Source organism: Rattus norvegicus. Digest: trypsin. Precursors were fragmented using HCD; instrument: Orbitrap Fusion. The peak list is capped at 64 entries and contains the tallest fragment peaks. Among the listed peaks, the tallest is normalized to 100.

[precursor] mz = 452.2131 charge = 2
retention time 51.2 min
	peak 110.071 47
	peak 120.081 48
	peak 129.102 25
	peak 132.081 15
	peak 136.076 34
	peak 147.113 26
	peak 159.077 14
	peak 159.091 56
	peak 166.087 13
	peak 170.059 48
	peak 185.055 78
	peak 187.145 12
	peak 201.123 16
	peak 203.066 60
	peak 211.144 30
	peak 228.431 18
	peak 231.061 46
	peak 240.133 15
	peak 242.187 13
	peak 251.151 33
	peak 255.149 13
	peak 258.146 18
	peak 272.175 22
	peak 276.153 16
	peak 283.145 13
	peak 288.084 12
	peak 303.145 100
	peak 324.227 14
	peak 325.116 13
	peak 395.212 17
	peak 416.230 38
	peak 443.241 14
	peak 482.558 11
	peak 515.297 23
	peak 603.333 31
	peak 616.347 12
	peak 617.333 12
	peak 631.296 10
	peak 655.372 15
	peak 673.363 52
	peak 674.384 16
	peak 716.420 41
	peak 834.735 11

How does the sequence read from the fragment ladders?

For the precursor at m/z 452.2131 in charge state 2+, the neutral mass is 902.412 Da.

Start at 19.018 (water plus a proton) and follow the y series from the C-terminus:
y1 166.087: +147.069 = F
y2 303.145: +137.058 = H
y3 416.230: +113.085 = L/I
y4 515.297: +99.067 = V
y5 616.347: +101.050 = T
y6 673.363: +57.016 = G
From: last y ion; to: whole peptide (MH+); difference: 230.06 = possibly D + D

From a start of one proton (1.007), the b ions read from the N-terminal end:
b2 231.061: +230.054 = possibly D + D
b3 288.084: +57.023 = G

That gives <230.054>GTVLHF; these steps do not settle the rest. L stands for leucine or isoleucine, which have the same mass.

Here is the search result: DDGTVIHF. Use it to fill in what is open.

230.054 = DD (calculated 230.054)
Whole peptide: calculated 902.413 Da, measured 902.412.

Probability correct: 99%
What each peak is: 166.09 is y1 | 303.15 is y2 | 416.23 is y3 | 515.30 is y4 | 616.35 is y5 | 673.36 is y6 | 231.06 is b2 | 288.08 is b3 | 203.07 is a2 | 240.13 is int GTV-H2O | 258.15 is int GTV | 110.07 is H immonium | 120.08 is F immonium